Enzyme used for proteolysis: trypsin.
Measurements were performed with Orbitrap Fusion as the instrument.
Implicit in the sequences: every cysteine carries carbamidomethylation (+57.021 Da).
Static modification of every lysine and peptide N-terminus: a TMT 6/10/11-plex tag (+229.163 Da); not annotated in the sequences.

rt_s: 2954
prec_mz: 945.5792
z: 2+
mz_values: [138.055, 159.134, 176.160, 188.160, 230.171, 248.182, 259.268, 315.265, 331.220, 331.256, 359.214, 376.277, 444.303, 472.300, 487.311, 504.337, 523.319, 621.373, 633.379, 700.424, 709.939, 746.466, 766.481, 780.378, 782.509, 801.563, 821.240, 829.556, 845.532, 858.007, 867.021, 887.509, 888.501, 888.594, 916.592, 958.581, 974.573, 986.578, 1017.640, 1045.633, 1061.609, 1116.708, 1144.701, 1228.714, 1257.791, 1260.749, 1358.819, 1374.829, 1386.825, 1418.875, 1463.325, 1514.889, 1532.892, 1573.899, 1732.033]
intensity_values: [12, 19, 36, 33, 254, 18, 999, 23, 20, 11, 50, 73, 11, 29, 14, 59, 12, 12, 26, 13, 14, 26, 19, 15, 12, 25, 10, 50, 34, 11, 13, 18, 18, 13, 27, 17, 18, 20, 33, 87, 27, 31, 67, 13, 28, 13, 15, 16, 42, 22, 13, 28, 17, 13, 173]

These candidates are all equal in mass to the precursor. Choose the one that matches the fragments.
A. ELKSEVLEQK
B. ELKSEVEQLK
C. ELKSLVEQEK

A fits best. Matched fragment ions of the b and y series: 20 for A, 16 for B and 13 for C.

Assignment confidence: 0.99
Ions assigned:
y1 +K 376.277
y2 +Q 504.337
y3 +E 633.379
y4 +L 746.466
y5 +V 845.532
y6 +E 974.573
y7 +S 1061.609
y8 +K 1418.875
y8^2 709.939
y9^2 +L 766.481
b1 +E 359.214
b2 +L 472.300
b3 +K 829.556
b4 +S 916.592
b5 +E 1045.633
b5^2 523.319
b6 +V 1144.701
b7 +L 1257.791
b8 +E 1386.825
b9 +Q 1514.889
y2-NH3 487.311
a1 331.220
a2 444.303
a3 801.563
a4 888.594
a5 1017.640
a6 1116.708
intact tag 230.171